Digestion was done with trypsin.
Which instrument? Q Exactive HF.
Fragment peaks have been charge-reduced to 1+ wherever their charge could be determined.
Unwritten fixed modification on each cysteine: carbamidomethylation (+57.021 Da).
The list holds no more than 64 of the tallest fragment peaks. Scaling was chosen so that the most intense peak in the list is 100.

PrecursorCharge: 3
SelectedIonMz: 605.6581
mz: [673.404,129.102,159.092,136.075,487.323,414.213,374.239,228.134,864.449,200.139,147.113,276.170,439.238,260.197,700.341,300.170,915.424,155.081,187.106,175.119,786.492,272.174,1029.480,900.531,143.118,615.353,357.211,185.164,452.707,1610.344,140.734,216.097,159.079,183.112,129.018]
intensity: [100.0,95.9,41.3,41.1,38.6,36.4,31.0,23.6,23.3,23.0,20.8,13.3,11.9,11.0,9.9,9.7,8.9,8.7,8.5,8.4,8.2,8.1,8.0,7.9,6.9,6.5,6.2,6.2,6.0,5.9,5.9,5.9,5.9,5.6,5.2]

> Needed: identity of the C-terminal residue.
The residue is lysine (K).

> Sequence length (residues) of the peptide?
14 amino acid residues.

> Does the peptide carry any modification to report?
No modifications to list.

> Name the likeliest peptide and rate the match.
{"FKYFNTNNIWLNLK": "very high"}

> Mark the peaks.
y1 147.113 | y2 260.197 | y3 374.239 | y4 487.323 | y5 673.404 | y6 786.492 | y7 900.531 | b2 276.170 | b3 439.238 | b5 700.341 | b8 1029.480 | y1-H2O 129.102 | y3-NH3 357.211 | int NI-CO 200.139 | int NT 216.097 | int NI 228.134 | int IW-CO 272.174 | int IW 300.170 | int NIW 414.213 | Y immonium 136.075 | W immonium 159.092

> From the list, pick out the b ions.
b2, b3, b5 and b8.

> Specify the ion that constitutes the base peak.
That's y5 at m/z 673.404, in other words the last 5 residues (WLNLK), charge 1+.